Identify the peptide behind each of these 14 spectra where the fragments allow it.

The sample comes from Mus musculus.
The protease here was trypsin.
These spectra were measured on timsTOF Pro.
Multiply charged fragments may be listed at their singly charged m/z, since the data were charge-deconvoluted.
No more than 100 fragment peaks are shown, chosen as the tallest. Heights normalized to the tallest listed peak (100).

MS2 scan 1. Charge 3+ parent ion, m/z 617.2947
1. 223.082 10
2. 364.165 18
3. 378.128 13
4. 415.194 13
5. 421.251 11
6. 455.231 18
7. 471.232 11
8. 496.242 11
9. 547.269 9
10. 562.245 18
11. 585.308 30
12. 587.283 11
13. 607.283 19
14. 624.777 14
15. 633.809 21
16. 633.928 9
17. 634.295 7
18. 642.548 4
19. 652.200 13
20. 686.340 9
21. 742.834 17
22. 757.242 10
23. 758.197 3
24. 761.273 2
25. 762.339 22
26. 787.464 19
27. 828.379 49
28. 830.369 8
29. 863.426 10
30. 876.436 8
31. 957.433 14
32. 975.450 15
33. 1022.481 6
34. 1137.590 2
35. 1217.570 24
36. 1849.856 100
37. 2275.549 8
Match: M[+15.9949]LDLLED[-18.0106]FLEHEGYK (20%) / M[+15.9949]LDLLE[-18.0106]DFLEHEGYK (10%)
The site of the modification is ambiguous.
Fragment matches for the leading candidate: prec = 1849.86; b7 = 828.38; b10 = 1217.57; y6 = 762.34; b8 = 975.45; y10^2 = 624.78; b8-H2O = 957.43; y4 = 496.24; y8 = 1022.48

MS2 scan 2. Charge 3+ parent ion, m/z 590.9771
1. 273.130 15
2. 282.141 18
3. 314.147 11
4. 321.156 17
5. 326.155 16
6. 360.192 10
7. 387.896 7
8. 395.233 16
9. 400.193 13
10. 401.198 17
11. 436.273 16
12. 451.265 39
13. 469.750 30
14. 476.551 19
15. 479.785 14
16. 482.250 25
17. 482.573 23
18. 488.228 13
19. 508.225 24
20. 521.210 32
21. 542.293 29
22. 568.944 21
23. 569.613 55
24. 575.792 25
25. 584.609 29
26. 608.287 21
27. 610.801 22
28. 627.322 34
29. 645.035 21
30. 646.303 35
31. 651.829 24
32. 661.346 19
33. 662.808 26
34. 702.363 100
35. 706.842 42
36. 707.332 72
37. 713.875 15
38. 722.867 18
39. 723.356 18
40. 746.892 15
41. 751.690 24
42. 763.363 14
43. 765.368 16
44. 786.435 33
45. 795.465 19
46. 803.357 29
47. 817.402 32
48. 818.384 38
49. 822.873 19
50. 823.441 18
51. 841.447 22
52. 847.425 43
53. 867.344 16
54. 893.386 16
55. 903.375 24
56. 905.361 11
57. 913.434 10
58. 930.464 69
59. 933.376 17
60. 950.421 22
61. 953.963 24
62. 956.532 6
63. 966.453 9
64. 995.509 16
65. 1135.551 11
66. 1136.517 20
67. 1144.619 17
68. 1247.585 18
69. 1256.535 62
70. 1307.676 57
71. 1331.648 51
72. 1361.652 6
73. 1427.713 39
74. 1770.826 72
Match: GAVVHYTILN[+0.9840]NHIYR (98%)
Mods: deamidation on N10
Calculated monoisotopic mass: 1769.9213 Da
Share of listed intensity explained: 27%
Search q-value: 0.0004
Residues whose order the peaks leave open: G1-V4, T7-I8, N11-H12, I13-R15
Fragment matches: y5 = 702.36; y7 = 930.46; y10 = 1307.68; y3 = 451.27; y11-NH3 = 1427.71; b6 = 627.32; y6 = 817.40; b12-H2O^2 = 651.83; b8 = 841.45; y11^2 = 722.87; b8-H2O = 823.44; y2-NH3 = 321.16; y9 = 1144.62; y11-H2O^2 = 713.88; int VHY = 400.19

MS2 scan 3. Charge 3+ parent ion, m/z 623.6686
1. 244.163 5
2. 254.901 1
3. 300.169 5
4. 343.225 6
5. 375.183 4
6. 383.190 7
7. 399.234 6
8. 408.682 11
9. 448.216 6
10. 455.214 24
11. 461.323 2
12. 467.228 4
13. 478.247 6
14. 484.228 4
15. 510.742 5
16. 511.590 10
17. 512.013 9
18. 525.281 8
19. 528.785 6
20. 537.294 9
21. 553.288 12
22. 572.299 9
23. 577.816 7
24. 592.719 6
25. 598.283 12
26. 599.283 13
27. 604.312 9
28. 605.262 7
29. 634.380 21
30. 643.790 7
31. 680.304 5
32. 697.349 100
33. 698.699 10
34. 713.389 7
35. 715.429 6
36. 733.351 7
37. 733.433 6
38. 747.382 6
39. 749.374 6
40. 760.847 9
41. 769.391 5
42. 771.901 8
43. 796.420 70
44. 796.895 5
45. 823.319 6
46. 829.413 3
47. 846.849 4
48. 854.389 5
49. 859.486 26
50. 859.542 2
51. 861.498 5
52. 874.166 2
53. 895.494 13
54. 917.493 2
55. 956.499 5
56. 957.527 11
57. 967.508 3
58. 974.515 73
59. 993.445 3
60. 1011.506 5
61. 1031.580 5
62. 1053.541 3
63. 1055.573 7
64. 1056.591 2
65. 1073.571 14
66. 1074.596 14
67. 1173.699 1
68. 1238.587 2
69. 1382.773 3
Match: GGKPEEVVVDGS[-18.0106]VSSTVLK (35%)
Fragment matches: b7 = 697.35; y10 = 974.52; b8 = 796.42; y9 = 859.49; int PEEV = 455.21; y6 = 634.38; y11 = 1073.57; b9 = 895.49; b6 = 598.28; y11^2 = 537.29; y11-H2O = 1055.57; y12-H2O^2 = 577.82; y7-H2O = 715.43; y11-NH3^2 = 528.79; y10-H2O = 956.50; b17-NH3^2 = 796.90

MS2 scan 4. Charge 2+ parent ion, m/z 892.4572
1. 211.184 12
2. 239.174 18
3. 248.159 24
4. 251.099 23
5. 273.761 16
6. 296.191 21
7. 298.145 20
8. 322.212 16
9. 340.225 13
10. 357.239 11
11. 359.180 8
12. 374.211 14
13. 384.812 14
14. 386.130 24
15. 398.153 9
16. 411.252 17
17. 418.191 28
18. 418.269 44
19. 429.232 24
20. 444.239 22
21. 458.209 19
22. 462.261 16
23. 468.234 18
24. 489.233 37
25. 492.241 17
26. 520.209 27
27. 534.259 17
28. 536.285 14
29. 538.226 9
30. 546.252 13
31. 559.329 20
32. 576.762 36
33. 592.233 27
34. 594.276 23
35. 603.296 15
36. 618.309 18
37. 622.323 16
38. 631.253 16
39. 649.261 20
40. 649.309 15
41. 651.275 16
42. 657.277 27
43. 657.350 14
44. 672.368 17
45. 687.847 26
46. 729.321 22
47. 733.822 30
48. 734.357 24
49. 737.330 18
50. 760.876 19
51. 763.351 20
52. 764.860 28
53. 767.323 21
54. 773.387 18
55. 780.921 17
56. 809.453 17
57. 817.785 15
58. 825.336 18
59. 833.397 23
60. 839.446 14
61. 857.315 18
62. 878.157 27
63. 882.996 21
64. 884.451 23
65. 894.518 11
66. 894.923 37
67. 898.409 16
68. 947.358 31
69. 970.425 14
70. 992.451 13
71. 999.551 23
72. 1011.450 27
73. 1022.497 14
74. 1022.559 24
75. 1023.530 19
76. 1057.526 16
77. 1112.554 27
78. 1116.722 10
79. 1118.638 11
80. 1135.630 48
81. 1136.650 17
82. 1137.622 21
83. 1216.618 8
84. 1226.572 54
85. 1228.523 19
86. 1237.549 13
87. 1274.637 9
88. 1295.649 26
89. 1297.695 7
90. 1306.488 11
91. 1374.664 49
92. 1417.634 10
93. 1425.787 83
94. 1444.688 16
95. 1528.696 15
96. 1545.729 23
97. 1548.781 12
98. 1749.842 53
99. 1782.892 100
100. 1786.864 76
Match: PLYDC[+57.0215]IFTVEGAGLTK (50%)
Fragment matches: y11 = 1135.63; y4 = 418.27; b4 = 489.23; y12 = 1295.65; y10 = 1022.56; y2 = 248.16; y9-H2O^2 = 429.23; b5 = 649.26; b5-H2O = 631.25; y7-H2O = 657.35; b3 = 374.21; b8-H2O = 992.45

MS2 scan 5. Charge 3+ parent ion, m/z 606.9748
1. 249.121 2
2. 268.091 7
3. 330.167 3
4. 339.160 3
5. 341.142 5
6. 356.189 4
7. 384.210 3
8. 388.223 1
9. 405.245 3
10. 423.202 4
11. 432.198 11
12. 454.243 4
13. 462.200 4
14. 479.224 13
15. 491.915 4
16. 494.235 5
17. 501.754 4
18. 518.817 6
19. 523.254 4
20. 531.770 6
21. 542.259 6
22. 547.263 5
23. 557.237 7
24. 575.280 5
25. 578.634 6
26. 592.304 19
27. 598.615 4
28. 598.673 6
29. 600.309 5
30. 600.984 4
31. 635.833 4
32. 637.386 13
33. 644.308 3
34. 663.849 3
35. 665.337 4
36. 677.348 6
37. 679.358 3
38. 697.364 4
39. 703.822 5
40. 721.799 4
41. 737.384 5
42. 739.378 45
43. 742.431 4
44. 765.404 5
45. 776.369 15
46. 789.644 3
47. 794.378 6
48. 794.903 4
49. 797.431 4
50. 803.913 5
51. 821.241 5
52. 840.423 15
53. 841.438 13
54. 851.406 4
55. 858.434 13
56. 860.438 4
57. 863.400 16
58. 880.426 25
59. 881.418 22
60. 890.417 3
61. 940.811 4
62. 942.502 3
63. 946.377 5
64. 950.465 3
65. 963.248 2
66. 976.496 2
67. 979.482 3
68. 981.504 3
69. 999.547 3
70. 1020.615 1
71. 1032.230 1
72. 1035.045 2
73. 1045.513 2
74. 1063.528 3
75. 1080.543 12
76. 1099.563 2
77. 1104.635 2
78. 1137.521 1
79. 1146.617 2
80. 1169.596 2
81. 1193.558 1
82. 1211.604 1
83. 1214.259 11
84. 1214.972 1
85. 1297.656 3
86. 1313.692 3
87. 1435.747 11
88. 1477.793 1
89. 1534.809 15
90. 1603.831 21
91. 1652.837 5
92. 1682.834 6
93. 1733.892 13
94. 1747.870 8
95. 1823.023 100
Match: SQS[-18.0106]VRPGADVTFIC[+57.0215]TAK (55%) / S[-18.0106]QSVRPGADVTFIC[+57.0215]TAK (25%)
The site of the modification is ambiguous.
Fragment matches for the leading candidate: y6 = 739.38; b9 = 880.43; y15 = 1603.83; y5 = 592.30; b9-NH3 = 863.40; y14 = 1534.81; y7 = 840.42; y4 = 479.22; b11 = 1080.54; y13 = 1435.75; b9-NH3^2 = 432.20; b3-NH3 = 268.09; b7-NH3 = 677.35; b11-H2O^2 = 531.77; y5-NH3 = 575.28; b8 = 765.40; int PGAD = 341.14; b5-NH3 = 523.25; prec-H2O^3 = 600.98; y4-NH3 = 462.20; b10 = 979.48; b11-NH3 = 1063.53

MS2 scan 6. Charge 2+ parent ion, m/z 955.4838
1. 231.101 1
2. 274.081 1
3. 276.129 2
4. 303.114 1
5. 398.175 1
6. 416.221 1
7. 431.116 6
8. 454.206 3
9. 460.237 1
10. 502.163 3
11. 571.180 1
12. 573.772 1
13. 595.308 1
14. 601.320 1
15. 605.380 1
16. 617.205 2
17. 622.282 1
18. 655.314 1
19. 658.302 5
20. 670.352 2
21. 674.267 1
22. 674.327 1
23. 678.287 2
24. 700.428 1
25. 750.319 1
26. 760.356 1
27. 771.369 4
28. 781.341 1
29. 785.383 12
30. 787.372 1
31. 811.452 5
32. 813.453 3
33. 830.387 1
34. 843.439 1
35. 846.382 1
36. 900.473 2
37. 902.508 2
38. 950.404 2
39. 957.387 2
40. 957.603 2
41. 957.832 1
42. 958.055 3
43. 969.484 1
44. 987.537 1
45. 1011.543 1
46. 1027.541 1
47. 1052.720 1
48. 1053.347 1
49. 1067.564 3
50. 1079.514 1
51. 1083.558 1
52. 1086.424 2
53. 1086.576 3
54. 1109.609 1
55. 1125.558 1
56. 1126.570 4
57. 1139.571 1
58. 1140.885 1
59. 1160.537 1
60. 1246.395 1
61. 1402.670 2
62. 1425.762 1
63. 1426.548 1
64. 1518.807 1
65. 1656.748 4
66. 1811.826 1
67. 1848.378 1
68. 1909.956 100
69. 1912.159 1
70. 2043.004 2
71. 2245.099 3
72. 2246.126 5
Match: M[+15.9949]S[-18.0106]ILNLDPSVALGFFC[+57.0215]K (15%) / M[+15.9949]SILNLD[-18.0106]PSVALGFFC[+57.0215]K (10%)
The site of the modification is ambiguous.
Fragment matches for the leading candidate: prec = 1909.96; b7 = 785.38; y5 = 658.30; y6 = 771.37; y3 = 454.21; b6 = 670.35; y10 = 1125.56; b11 = 1139.57; b9 = 969.48

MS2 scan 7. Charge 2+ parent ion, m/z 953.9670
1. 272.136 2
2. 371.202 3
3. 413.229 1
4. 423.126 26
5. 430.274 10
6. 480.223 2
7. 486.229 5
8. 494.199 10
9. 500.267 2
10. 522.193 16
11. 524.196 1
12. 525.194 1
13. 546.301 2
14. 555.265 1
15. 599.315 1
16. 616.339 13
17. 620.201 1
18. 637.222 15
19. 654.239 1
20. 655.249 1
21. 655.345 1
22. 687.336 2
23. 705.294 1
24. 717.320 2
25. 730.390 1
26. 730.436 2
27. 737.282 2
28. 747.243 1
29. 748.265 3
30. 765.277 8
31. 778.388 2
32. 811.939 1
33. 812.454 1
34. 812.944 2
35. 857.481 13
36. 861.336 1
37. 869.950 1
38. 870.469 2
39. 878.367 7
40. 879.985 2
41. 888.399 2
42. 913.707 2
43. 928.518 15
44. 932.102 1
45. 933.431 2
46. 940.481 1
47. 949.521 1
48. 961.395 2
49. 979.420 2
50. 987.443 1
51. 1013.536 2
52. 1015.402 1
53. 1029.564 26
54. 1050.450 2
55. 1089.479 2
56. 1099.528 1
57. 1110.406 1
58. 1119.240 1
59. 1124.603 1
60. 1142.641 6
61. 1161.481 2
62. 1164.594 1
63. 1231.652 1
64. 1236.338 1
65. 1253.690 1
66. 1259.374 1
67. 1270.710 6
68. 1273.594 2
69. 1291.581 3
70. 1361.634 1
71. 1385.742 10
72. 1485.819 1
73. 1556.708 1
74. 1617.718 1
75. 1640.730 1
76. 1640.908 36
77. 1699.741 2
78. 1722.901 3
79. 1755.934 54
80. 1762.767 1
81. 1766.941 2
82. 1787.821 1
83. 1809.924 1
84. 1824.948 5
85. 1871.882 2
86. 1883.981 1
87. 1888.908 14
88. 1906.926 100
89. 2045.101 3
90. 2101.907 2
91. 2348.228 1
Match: C[+47.9847]DRVDQLTAQLADLAAR (85%)
Mods: trioxidation on C1
Calculated monoisotopic mass: 1905.9214 Da
Share of listed intensity explained: 80%
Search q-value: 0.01
Residues whose order the peaks leave open: Q10-L11, A12-D13, L14-R17
Fragment matches: prec = 1906.93; y16 = 1755.93; y15 = 1640.91; b3 = 423.13; y10 = 1029.56; b4 = 522.19; b5 = 637.22; y9 = 928.52; y6 = 616.34; y8 = 857.48; y4 = 430.27; a4 = 494.20; y13 = 1385.74; b6 = 765.28; b7 = 878.37; y11 = 1142.64; y12 = 1270.71; int DRVD = 486.23; int DRV = 371.20; b11 = 1291.58; b6-NH3 = 748.27; b9 = 1050.45; a6 = 737.28; b8 = 979.42; b8-H2O = 961.40; b10-NH3 = 1161.48; b11-H2O = 1273.59; int DR = 272.14; b5-NH3 = 620.20; y16-NH3^2 = 869.95; y12-NH3 = 1253.69; y15-H2O^2 = 811.94; b7-NH3 = 861.34; y15-NH3^2 = 812.45; y6-NH3 = 599.32

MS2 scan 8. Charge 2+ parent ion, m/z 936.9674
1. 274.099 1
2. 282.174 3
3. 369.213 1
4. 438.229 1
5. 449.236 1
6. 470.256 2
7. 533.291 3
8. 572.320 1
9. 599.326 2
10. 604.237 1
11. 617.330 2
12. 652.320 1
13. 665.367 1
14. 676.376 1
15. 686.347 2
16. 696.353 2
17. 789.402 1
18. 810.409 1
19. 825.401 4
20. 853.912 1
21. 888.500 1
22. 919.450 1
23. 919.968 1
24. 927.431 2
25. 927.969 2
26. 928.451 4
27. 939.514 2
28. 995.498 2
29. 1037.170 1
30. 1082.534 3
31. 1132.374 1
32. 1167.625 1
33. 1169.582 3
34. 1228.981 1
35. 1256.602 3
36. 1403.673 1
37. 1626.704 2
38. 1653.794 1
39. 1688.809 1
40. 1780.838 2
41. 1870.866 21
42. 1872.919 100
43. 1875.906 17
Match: PAISTFSSSGIEYGESLK (99%)
Mods: none
Calculated monoisotopic mass: 1871.9153 Da
Share of listed intensity explained: 65%
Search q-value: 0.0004
Residues whose order the peaks leave open: P1-S4, G10-I11, G14-K18
Fragment matches: prec = 1872.92; prec-NH3^2 = 928.45; y7 = 825.40; y11 = 1169.58; y12 = 1256.60; y5 = 533.29; y10 = 1082.53; b5 = 470.26; y6 = 696.35; b6 = 617.33; prec-H2O^2 = 927.97; y9 = 995.50; b7-H2O = 686.35; b6-H2O = 599.33; y13 = 1403.67; b4 = 369.21

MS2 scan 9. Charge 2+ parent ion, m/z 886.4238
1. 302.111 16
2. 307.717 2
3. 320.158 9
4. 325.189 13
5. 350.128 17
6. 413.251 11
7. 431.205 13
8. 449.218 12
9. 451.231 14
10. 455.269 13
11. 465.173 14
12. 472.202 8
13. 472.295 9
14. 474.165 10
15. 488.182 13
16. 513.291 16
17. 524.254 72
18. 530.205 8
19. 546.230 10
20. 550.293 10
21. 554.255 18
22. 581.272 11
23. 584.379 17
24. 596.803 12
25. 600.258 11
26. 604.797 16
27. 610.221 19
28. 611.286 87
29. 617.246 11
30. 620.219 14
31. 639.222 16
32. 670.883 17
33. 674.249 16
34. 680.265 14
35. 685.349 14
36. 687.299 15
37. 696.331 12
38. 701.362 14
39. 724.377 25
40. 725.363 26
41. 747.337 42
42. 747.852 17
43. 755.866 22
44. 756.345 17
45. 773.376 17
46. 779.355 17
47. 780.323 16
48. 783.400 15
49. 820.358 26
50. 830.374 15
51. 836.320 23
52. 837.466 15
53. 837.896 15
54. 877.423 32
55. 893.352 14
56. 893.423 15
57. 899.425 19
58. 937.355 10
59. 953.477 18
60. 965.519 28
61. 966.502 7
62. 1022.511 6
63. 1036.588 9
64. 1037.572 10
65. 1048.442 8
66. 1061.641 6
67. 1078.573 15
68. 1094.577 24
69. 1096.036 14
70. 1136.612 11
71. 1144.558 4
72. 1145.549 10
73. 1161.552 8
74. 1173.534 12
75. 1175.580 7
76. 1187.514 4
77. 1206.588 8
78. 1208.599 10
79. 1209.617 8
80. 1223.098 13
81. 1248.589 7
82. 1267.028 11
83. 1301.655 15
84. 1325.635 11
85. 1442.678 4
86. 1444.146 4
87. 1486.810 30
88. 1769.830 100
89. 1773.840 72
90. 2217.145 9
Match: VYWDNGAQ[+0.9840]IISPHDR (65%) / VYWDN[+0.9840]GAQIISPHDR (30%)
The site of the modification is ambiguous.
Fragment matches for the leading candidate: y5 = 611.29; y4 = 524.25; prec-H2O^2 = 877.42; y6 = 724.38; y10 = 1094.58; y11^2 = 604.80; y7 = 837.47; b3-H2O = 431.21; b3 = 449.22; y11 = 1208.60; b4-H2O = 546.23; b10 = 1161.55; y8 = 966.50; b11 = 1248.59

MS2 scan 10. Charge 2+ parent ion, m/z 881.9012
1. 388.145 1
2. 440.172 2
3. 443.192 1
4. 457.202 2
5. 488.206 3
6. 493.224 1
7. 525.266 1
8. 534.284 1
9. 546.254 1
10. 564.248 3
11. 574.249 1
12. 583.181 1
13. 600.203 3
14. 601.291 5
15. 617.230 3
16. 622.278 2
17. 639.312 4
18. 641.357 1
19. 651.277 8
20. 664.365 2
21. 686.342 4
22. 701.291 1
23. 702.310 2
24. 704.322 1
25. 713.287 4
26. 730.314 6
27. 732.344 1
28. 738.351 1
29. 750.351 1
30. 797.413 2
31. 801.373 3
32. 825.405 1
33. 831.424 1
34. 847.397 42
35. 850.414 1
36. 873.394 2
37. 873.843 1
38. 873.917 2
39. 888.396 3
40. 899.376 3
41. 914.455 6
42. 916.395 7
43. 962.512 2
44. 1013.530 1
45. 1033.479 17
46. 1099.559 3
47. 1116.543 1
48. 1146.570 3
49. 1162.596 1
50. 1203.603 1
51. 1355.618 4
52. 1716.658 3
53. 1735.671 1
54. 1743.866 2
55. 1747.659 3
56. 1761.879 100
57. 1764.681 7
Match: NN[+0.9840]INC[+57.0215]LWPVSC[+57.0215]QEK (75%) / NNIN[+0.9840]C[+57.0215]LWPVSC[+57.0215]QEK (10%) / N[+0.9840]NINC[+57.0215]LWPVSC[+57.0215]QEK (10%)
The site of the modification is ambiguous.
Fragment matches for the leading candidate: y7 = 847.40; y8 = 1033.48; y5 = 651.28; b7 = 916.40; b6 = 730.31; b6-NH3 = 713.29; y9 = 1146.57; y4 = 564.25; b5-NH3 = 600.20; b5 = 617.23; b7-NH3 = 899.38; b4-NH3 = 440.17; y11-NH3^2 = 702.31; prec-NH3^2 = 873.39; b4 = 457.20; y6 = 750.35; int PVSC[+57.0215]QE = 701.29; y6-H2O = 732.34

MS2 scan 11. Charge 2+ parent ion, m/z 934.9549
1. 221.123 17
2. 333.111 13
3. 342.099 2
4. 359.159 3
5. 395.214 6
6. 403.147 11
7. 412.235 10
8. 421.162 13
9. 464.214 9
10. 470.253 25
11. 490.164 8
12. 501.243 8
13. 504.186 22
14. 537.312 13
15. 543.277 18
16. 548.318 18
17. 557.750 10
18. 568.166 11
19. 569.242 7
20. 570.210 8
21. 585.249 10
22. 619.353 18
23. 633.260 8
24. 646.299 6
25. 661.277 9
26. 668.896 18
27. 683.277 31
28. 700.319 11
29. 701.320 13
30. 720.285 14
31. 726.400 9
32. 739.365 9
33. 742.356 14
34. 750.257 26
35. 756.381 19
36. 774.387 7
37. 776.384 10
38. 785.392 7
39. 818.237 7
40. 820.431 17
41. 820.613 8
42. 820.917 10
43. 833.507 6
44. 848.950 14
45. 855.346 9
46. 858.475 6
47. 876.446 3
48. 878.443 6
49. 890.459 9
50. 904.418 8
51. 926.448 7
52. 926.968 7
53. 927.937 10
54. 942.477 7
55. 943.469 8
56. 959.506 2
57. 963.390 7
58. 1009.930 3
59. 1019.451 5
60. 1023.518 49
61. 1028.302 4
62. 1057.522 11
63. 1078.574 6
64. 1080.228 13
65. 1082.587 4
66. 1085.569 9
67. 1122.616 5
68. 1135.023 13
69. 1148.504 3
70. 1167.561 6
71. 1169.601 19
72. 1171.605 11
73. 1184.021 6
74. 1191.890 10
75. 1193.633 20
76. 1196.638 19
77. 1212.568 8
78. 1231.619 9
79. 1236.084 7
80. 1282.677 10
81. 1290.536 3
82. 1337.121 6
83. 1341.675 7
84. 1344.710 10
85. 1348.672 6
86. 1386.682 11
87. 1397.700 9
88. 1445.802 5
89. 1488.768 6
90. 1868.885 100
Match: NDIEN[+0.9840]ILNWNVMQHK (95%)
Mods: deamidation on N5
Calculated monoisotopic mass: 1867.8887 Da
Share of listed intensity explained: 18%
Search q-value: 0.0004
Residues whose order the peaks leave open: N1-D2, I3-E4, L7-N8, N10-V11, Q13-K15
Fragment matches: b6-NH3 = 683.28; y9 = 1169.60; y6 = 756.38; y4 = 543.28; y13^2 = 820.43; b6 = 700.32; y10 = 1282.68; y3 = 412.24; y11 = 1397.70; y6-NH3 = 739.37; b5-NH3 = 570.21; y7 = 942.48; prec-NH3^2 = 926.45; y3-NH3 = 395.21

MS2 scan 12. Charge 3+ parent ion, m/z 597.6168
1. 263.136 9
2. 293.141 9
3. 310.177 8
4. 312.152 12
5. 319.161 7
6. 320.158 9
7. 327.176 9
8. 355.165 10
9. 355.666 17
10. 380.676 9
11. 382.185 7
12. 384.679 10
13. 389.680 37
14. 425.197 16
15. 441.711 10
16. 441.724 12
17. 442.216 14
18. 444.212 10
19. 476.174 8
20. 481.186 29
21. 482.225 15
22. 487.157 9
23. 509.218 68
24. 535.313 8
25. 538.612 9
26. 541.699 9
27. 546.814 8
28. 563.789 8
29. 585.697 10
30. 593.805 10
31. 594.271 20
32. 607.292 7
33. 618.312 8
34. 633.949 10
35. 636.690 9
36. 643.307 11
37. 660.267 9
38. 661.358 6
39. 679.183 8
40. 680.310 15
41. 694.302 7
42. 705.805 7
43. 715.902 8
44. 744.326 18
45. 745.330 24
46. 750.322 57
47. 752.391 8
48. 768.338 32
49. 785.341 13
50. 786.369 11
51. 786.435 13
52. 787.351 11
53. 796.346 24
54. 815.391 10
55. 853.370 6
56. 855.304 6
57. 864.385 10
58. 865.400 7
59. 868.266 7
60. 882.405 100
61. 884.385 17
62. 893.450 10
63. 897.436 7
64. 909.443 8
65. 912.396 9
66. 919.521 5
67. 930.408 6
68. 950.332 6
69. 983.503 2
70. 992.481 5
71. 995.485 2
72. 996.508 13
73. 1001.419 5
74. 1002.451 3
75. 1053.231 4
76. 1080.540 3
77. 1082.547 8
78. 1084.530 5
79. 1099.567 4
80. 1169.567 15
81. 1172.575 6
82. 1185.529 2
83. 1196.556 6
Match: M[+15.9949]LE[-18.0106]HLSSLPTQMDYK (85%)
Mods: oxidation on M1 and dehydration on E3
Calculated monoisotopic mass: 1789.8379 Da
Share of listed intensity explained: 32%
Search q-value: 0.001
Residues whose order the peaks leave open: M1-H4, T10-Q11, Y14-K15
Fragment matches: y7 = 882.41; b4 = 509.22; b7-H2O^2 = 389.68; y6-NH3 = 768.34; y3 = 425.20; y10 = 1169.57; y6 = 785.34; b6^2 = 355.17; y7-H2O = 864.39; y7^2 = 441.71; y2 = 310.18; b8 = 909.44; b11^2 = 618.31; y8 = 995.49

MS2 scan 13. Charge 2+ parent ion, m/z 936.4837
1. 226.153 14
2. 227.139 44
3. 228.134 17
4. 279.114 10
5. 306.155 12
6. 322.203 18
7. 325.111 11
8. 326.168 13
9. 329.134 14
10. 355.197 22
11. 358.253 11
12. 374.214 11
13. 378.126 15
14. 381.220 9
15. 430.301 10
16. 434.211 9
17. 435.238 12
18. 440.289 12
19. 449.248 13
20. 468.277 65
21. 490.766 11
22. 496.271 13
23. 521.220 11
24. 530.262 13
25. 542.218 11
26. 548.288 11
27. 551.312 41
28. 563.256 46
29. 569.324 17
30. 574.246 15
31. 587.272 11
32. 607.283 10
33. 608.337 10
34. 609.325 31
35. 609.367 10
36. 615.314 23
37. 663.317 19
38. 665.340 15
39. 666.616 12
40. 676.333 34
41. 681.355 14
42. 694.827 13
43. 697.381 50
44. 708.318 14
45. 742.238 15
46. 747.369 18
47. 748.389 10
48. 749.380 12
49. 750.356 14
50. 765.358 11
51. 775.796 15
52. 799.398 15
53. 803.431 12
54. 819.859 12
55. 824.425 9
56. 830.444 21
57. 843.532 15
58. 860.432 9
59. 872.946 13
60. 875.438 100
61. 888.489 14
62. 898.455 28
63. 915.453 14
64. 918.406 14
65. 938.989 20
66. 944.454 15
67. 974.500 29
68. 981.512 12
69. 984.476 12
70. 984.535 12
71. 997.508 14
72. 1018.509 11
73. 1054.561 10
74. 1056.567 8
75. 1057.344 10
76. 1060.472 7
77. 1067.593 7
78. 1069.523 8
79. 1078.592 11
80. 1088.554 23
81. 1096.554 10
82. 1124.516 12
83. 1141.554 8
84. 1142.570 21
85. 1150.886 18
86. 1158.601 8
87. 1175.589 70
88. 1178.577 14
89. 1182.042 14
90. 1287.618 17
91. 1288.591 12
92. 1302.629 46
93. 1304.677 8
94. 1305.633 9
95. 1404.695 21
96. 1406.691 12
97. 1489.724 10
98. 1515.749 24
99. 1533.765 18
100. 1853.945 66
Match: [+26.0157]-LSLQTGASNVGAAIEQMR (90%)
Mods: an acetaldehyde adduct on the N-terminus
Calculated monoisotopic mass: 1870.9571 Da
Share of listed intensity explained: 40%
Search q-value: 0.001
Residues whose order the peaks leave open: L1-S2, L3-Q4, G6-A7, M17-R18
Fragment matches: y8 = 875.44; y11 = 1175.59; b4 = 468.28; b7 = 697.38; y4 = 563.26; b2 = 227.14; b5-H2O = 551.31; y5 = 676.33; b6-NH3 = 609.33; y9 = 974.50; b9 = 898.46; y15-NH3 = 1515.75; y10 = 1088.55; y14 = 1404.70; y6 = 747.37; b5 = 569.32; int VGA = 228.13; b10 = 997.51; y2 = 306.16; b11 = 1054.56; b6-H2O = 608.34; y3 = 434.21

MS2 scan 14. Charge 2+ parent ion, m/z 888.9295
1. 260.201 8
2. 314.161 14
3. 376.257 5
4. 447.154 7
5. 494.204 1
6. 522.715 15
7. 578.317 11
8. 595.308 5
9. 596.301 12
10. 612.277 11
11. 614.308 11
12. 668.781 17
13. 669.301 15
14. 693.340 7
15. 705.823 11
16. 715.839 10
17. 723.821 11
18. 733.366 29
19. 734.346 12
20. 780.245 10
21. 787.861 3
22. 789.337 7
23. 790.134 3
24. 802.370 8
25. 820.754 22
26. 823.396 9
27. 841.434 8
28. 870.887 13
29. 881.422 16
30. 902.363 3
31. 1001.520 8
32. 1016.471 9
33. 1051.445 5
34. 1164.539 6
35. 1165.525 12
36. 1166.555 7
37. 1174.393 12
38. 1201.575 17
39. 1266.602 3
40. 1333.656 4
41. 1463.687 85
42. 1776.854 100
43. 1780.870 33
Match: ALEPTTLDNEDSDTKK (90%)
Mods: none
Calculated monoisotopic mass: 1775.8425 Da
Share of listed intensity explained: 40%
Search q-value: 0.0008
Residues whose order the peaks leave open: A1-E3, P4-T6, N9-E10, S12-D13, T14-K16
Fragment matches: prec = 1776.85; y13 = 1463.69; y5 = 578.32; y13-NH3^2 = 723.82; b8 = 841.43; y6 = 693.34; y10 = 1164.54; b6-H2O = 595.31; y3 = 376.26; y9 = 1051.45; y14-H2O^2 = 787.86